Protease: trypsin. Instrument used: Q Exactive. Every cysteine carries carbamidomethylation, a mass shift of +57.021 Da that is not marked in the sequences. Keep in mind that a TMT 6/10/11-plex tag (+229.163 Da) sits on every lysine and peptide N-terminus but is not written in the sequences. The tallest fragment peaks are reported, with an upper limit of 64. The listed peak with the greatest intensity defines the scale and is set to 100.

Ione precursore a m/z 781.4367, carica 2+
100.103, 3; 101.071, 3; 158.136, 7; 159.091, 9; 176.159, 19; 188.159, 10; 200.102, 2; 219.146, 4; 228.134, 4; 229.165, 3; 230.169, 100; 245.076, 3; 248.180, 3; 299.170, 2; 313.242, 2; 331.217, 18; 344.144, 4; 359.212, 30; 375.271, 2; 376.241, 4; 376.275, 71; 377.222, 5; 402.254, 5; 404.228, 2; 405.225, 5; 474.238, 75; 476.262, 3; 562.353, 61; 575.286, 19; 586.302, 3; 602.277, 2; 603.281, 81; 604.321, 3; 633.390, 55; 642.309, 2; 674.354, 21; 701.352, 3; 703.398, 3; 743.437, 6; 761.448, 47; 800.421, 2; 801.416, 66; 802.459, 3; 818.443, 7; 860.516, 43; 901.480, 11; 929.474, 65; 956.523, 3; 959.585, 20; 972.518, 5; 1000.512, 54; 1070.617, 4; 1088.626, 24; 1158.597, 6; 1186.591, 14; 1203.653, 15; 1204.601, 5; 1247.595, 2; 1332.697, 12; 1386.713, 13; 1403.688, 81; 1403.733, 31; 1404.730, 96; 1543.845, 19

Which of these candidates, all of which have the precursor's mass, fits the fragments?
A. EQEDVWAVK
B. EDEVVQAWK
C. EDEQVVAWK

Answer: B, EDEVVQAWK.

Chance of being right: 0.99
Peaks accounted for:
101.071 → imm(Q)
159.091 → imm(W)
200.102 → internal-QA
228.134 → internal-VQ
230.169 → whole tag
245.076 → internal-DE
299.170 → internal-VQA
331.217 → a1
344.144 → internal-DEV
359.212 → b1
376.275 → y1
474.238 → b2
562.353 → y2
575.286 → a3
603.281 → b3
633.390 → y3
743.437 → y4-H2O
761.448 → y4
801.416 → b5
860.516 → y5
901.480 → a6
929.474 → b6
959.585 → y6
972.518 → a7
1000.512 → b7
1070.617 → y7-H2O
1088.626 → y7
1158.597 → a8
1186.591 → b8
1203.653 → y8